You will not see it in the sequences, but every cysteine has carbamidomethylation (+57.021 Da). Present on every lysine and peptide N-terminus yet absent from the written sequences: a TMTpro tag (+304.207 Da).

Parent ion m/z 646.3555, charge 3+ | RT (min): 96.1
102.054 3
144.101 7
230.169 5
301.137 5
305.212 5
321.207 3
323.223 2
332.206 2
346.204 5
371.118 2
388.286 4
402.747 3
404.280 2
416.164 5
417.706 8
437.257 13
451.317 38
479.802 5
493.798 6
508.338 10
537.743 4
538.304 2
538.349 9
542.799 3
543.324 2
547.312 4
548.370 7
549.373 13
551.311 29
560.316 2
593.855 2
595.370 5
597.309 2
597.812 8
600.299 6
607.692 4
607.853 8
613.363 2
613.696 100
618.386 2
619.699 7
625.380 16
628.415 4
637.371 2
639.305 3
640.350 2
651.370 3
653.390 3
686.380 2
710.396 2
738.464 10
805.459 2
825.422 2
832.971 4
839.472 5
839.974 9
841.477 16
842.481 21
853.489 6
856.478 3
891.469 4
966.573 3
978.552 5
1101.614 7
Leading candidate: RTEIS(ph)IDISSK, 75%; RTELS(ph)IDISSK, 20%
Mass alone cannot separate the I and L versions.
Matched peaks for the leading candidate:
immonium E 102.054
intact tag 305.212
b3++ 346.204
b4++ 402.747
b5-H3PO4++ 437.257
y1 451.317
b6-H3PO4++ 493.798
y2 538.349
b7-H3PO4++ 551.311
b7++ 600.299
b8-H3PO4++ 607.853
precursor-H3PO4+++ 613.696
y3 625.380
precursor-H2O+++ 640.350
b9-H3PO4++ 651.370
y4 738.464
y5 853.489
y6 966.573
b7-H3PO4 1101.614

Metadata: Experimental condition: fraction: 1. Enzymatic digestion was performed using trypsin. Ions fragmented via HCD.